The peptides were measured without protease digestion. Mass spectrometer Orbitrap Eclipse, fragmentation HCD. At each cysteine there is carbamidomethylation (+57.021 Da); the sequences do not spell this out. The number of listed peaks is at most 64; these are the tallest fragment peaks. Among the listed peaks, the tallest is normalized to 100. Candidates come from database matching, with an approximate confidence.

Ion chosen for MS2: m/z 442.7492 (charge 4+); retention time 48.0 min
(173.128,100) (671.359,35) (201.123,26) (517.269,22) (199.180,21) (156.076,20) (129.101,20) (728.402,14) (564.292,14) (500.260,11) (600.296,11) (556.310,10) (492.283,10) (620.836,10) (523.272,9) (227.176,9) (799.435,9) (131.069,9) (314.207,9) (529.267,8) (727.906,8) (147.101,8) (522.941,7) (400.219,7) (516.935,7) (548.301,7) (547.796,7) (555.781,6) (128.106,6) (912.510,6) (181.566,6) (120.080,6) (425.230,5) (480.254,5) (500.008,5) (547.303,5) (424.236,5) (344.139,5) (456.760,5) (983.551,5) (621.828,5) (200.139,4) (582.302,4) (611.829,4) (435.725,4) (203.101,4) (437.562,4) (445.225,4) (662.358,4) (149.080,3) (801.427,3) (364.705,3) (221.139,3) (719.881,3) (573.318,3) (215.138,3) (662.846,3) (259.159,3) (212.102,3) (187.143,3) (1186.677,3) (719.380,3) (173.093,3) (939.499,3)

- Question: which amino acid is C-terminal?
  H, that is, histidine.

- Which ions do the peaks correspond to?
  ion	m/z
y1+	156.076
a2+	173.128
internal LT-CO	187.143
internal IL-CO	199.180
internal AK	200.139
b2+	201.123
internal LT	215.138
internal IL	227.176
b3+	314.207
y3+	344.139
y7++	364.705
y8++	400.219
y9++	456.760
y10++	492.283
y5+	529.267
y11-NH3++	547.796
y11-NH3++ M+1	548.301
y11++	556.310
y6+	600.296
y12-H2O++	611.829
y12++	620.836
y13-H2O++	662.358
y13-NH3++	662.846
y13++	671.359
y14-NH3++	719.380
y14-NH3++ M+1	719.881
y14++	727.906
y7+	728.402
y8+	799.435
y9+	912.510
y10+	983.551

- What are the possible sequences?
  SILLTEQALAKAGKGMH - high, 99%

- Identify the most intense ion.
  For m/z 173.128, the assignment is a2+: the first 2 residues (SI), charge 1+, minus CO.

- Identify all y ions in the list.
  y1, y3, y5, y6, y7, y8, y9, y10, y11, y12, y13 and y14.

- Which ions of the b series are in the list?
  b2 and b3.